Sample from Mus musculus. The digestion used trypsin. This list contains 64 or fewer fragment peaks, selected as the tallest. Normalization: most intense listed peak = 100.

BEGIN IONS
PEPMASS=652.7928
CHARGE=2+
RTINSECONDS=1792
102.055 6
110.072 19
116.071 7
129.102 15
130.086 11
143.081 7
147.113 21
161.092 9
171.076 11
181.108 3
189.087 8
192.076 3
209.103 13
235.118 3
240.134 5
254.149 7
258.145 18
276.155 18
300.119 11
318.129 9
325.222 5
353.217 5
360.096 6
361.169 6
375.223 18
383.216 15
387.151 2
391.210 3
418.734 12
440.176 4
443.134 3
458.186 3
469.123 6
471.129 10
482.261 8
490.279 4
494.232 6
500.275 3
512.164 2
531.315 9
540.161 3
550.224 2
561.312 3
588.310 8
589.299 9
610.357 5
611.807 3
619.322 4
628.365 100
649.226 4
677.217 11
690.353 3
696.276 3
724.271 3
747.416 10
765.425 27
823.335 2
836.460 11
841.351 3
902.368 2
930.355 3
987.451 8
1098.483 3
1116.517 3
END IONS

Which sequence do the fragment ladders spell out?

Given a precursor m/z of 652.7928 and a charge of 2+, the neutral mass equals 1303.571 Da.

y series, read from the C-terminus, starting from water plus a proton (19.018):
y1 147.113: +128.095 = K
y2 276.155: +129.042 = E
y3 375.223: +99.068 = V
y? 531.315: +156.092 = a gap consistent with R, or G + V
y? 628.365: +97.050 = P
y? 765.425: +137.060 = H
y? 836.460: +71.035 = A
y? 987.451: +150.991 = C(+47.98)
Between the last y ion and the whole peptide (MH+): 317.13 = a gap consistent with M + W

The b series is read from the N-terminus and starts from a proton (1.007):
b2 189.087: +188.080 = a gap consistent with G + M, or S + T
b3 318.129: +129.042 = E
b4 469.123: +150.994 = C(+47.98)
b5 540.161: +71.038 = A
b6 677.217: +137.056 = H
b? 930.355: +253.138 = a gap consistent with P + R
Spacing between the final b ion and MH+ minus water: 356.21 = a gap, left open

Sequence with mass gaps: (188.080 Da)EC(+47.98)AHP(156.092 Da)VEK.

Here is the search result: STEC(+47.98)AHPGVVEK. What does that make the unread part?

- ST: calculated 188.080, observed 188.080
- GV: calculated 156.090, observed 156.092
The peptide's calculated mass is 1303.571 Da.

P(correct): 90%
What each peak is: 102.055 is imm(E), 110.072 is imm(H), 129.102 is y1-H2O, 130.086 is y1-NH3, 147.113 is y1, 161.092 is a2, 171.076 is b2-H2O, 181.108 is int(AH-CO), 189.087 is b2, 209.103 is int(AH), 235.118 is int(HP), 254.149 is int(PGV), 258.145 is y2-H2O, 276.155 is y2, 300.119 is b3-H2O, 318.129 is b3, 353.217 is int(PGVV), 360.096 is int(C(+47.98)AH), 375.223 is y3, 383.216 is y7++, 391.210 is int(HPGV), 418.734 is y8++, 469.123 is b4, 482.261 is int(PGVVE), 494.232 is y9++, 512.164 is a5, 531.315 is y5, 540.161 is b5, 610.357 is y6-H2O, 628.365 is y6, 649.226 is a6, 677.217 is b6, 747.416 is y7-H2O, 765.425 is y7, 836.460 is y8, 902.368 is a9, 930.355 is b9, 987.451 is y9, 1098.483 is y10-H2O